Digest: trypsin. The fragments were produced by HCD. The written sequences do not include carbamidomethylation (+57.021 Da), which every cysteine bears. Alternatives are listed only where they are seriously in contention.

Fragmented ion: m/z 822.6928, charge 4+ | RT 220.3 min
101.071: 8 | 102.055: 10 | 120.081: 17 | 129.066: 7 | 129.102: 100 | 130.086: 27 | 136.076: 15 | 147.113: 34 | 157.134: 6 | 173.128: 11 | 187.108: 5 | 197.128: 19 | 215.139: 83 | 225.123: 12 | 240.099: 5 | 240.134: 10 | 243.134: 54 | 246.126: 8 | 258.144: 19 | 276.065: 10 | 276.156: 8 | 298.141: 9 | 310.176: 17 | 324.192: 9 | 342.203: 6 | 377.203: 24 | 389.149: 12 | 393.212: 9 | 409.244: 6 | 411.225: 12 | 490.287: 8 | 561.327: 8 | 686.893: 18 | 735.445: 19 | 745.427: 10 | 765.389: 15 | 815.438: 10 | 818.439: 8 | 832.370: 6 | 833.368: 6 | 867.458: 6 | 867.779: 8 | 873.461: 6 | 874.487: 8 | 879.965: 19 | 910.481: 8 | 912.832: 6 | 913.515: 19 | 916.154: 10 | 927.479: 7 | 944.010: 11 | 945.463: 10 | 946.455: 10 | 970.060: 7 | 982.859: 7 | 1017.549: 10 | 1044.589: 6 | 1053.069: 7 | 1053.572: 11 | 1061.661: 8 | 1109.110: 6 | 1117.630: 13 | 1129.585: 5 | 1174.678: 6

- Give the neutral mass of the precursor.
  Result 3286.742 Da; calc: (m/z − 1.00728) × 4.

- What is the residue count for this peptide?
  A total of 29 residues.

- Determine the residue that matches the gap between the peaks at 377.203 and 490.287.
  With a residue mass of 113.084, leucine or isoleucine (L/I) matches the gap of 113.084.

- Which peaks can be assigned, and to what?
  immonium Q (101.071); a1 (102.055); immonium F (120.081); y1-18 (129.102); y1-17 (130.086); y1 (147.113); int(VS) (187.108); a2 (215.139); b2-18 (225.123); b2 (243.134); y2-18 (258.144); y2 (276.156); b3-18 (324.192); b3 (342.203); y3 (377.203); b4-18 (411.225); y4 (490.287); y5 (561.327); y12^2 (686.893); y15^2 (815.438); precursor-17^4 (818.439); y23^3 (873.461); y16^2 (879.965); b8-17 (910.481); y24^3 (916.154); y17^2 (944.010); y26^3 (982.859); y18^2 (1017.549); y19^2 (1053.069); y28^3 (1053.572)

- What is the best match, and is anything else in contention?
  1. ELVSLKQEQQAFKEAADTERLALQALTEK	99%